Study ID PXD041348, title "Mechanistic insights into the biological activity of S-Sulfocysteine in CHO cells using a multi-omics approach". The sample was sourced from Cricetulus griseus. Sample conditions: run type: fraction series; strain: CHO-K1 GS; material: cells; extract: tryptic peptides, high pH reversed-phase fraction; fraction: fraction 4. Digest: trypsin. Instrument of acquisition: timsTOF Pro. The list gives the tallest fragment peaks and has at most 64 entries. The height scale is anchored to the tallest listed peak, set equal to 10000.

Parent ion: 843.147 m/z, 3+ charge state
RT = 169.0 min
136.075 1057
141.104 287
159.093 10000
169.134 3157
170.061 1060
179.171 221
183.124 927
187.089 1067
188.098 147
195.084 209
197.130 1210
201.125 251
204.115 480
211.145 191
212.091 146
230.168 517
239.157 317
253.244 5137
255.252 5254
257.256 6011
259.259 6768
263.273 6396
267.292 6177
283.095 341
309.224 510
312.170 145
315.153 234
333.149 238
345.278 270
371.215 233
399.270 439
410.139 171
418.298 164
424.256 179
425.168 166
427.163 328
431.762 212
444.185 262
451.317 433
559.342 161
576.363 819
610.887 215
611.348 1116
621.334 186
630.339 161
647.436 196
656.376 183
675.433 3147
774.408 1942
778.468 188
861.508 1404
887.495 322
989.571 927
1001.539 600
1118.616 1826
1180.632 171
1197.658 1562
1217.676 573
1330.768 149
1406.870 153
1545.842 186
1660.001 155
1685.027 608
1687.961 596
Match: [TMTpro]-LGTVWQEVLPVNIYC[Carbamidomethyl]K[TMTpro]
Match probability: 0.99
Chemical formula: C105[13C]14H189N23[15N]4O30S; Matched intensity: 34%; Bonds covered: 13 of 15; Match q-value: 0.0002; Source protein: Centromere/kinetochore protein zw10 homolog (Zw10, G3ILM5); Protein's organism: Cricetulus griseus; Neutral mass: 2526.419 Da; Residues the ladder does not order: G2-T3, P10-V11
Fragment annotation:
ion	m/z
y_1	451.317
y_2	611.348
y_3	774.408
y_4	887.495
y_5	1001.539
y_7	1197.658
b_1	418.298
b_3	576.363
b_4	675.433
b_5	861.508
b_6	989.571
b_7	1118.616
b_8	1217.676
b_9	1330.768
y_7-NH3	1180.632
a_4	647.436
internal-LPVN	424.256
internal-WQE	444.185
Imm-Y	136.075
Imm-W	159.093